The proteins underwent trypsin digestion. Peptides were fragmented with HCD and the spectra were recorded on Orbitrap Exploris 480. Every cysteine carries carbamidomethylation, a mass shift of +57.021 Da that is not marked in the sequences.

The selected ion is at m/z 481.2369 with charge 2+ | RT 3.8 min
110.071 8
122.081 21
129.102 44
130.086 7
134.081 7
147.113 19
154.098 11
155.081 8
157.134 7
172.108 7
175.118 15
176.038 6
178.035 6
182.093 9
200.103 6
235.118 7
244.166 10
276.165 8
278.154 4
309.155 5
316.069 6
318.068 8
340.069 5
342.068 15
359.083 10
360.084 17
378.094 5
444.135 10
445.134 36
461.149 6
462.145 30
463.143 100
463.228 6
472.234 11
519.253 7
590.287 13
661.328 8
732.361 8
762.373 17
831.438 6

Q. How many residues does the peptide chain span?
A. Length: 9 residues.

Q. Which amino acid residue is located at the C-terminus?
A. Arginine, written R.

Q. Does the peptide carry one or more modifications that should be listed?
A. No.

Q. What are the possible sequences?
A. QATAANETR, 0.99

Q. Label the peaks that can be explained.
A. 172.108 a2; 175.118 y1; 182.093 b2-H2O; 200.103 b2; 276.165 y2; 472.234 precursor-H2O++; 519.253 y4; 590.287 y5; 661.328 y6; 762.373 y7

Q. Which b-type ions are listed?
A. b2.